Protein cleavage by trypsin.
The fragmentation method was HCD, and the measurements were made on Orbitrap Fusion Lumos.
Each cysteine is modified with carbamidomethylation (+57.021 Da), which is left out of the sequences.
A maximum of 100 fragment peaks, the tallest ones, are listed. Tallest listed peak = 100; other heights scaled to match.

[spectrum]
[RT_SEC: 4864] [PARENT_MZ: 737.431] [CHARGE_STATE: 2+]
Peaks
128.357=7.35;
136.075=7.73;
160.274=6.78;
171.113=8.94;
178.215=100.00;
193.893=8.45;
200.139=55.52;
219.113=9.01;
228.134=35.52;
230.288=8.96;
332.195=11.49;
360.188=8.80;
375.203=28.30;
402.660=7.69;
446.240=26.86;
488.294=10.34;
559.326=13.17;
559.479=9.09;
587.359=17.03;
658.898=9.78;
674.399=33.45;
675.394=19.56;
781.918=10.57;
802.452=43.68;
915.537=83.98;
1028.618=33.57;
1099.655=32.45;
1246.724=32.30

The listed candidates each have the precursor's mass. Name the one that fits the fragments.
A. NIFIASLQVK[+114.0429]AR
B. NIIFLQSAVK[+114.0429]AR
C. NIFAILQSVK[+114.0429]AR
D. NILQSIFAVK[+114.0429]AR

C: NIFAILQSVK[+114.0429]AR.

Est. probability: 0.99
Matched peaks: 915.537 = y7, 200.139 = a2, 802.452 = y6, 228.134 = b2, 1028.618 = y8, 674.399 = y5, 1099.655 = y9, 1246.724 = y10, 375.203 = b3, 446.240 = b4, 587.359 = y4, 559.326 = b5, 332.195 = int. IFA, 488.294 = y3, 219.113 = int. FA